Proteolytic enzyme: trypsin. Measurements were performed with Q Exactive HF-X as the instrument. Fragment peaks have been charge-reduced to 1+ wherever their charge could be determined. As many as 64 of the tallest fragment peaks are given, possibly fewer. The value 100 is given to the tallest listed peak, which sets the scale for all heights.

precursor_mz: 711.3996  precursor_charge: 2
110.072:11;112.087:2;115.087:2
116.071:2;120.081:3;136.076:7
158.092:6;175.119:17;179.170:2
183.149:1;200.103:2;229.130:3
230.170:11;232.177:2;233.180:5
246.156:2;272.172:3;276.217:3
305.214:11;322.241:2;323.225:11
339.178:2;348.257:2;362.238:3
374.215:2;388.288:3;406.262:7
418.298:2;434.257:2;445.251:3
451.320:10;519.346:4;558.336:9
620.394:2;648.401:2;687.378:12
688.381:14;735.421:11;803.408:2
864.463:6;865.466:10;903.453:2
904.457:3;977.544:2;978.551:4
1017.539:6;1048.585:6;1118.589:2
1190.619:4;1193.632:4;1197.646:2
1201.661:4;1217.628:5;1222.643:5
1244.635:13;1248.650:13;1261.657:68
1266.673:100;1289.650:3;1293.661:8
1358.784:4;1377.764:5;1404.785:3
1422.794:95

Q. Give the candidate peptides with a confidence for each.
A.
* [TMTpro]-TLTDELAQAR (very high)

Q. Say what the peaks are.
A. 112.087 -> immonium R-NH3 | 158.092 -> y1-NH3 | 175.119 -> y1 | 229.130 -> y2-NH3 | 246.156 -> y2 | 305.214 -> cleaved tag | 374.215 -> y3 | 406.262 -> b1 | 445.251 -> y4 | 519.346 -> b2 | 558.336 -> y5 | 620.394 -> b3 | 687.378 -> y6 | 735.421 -> b4 | 864.463 -> b5 | 903.453 -> y8 | 977.544 -> b6 | 1048.585 -> b7

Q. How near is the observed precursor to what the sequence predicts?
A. Against the calculated m/z of 711.3996, the error is 0.0 ppm.